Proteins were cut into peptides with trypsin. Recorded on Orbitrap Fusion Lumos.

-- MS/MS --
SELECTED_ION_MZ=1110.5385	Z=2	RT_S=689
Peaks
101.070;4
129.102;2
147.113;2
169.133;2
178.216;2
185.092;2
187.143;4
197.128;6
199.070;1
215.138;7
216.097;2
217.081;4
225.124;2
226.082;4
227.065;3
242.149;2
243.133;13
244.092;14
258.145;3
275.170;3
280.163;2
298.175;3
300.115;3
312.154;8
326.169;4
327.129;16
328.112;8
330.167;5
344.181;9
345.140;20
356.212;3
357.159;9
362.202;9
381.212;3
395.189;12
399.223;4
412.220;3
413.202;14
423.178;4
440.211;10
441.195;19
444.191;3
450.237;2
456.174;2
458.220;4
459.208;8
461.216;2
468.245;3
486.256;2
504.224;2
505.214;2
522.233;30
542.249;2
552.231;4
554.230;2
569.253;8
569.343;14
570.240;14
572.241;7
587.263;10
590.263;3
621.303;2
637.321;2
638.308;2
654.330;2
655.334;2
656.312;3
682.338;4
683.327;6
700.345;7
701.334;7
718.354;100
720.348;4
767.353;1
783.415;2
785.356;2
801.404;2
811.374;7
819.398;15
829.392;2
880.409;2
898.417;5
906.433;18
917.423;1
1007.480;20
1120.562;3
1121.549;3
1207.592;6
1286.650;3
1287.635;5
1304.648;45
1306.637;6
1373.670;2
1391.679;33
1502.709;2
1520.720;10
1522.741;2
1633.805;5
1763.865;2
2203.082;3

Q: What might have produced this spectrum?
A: QDTLELESPSLTSTPVC(cam)SQK (0.99)

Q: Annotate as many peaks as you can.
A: y6 (718.35) | y12 (1304.65) | y13 (1391.68) | y4 (522.23) | b3 (345.14) | y9 (1007.48) | b4-NH3 (441.20) | y8 (906.43) | b3-H2O (327.13) | y7 (819.40) | b2 (244.09) | b5-NH3 (570.24) | internal-LE (243.13) | b5 (587.26) | y14 (1520.72) | b4-H2O (440.21) | y3 (362.20) | internal-TLE (344.18) | internal-PVC(cam) (357.16) | internal-DTL-H2O (312.15) | b3-NH3 (328.11) | b5-H2O (569.25) | internal-DTLE (459.21) | b6 (700.35) | y6-NH3 (701.33) | internal-TL (215.14) | b7-H2O (811.37) | internal-PV (197.13) | y11 (1207.59) | b6-NH3 (683.33) | y15 (1633.81) | b8-H2O (898.42) | internal-DTL (330.17) | b4 (458.22) | internal-PSLT (399.22) | internal-TL-CO (187.14) | b2-H2O (226.08) | b6-H2O (682.34) | internal-TLE-H2O (326.17) | a1 (101.07) | internal-DT (217.08) | y10 (1120.56) | y2-NH3 (258.15) | b2-NH3 (227.07) | internal-PSL (298.18) | internal-PVC(cam)S (444.19) | y2 (275.17) | internal-PSL-H2O (280.16) | y1 (147.11) | internal-LE-H2O (225.12) | a2 (216.10) | b7 (829.39) | y4-H2O (504.22) | internal-SP (185.09) | b14 (1502.71) | y5 (621.30) | y1-H2O (129.10) | y13-H2O (1373.67) | internal-PV-CO (169.13) | internal-PSLTS (486.26) | internal-DT-H2O (199.07)

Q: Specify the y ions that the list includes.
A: y1, y2, y3, y4, y5, y6, y7, y8, y9, y10, y11, y12, y13, y14 and y15.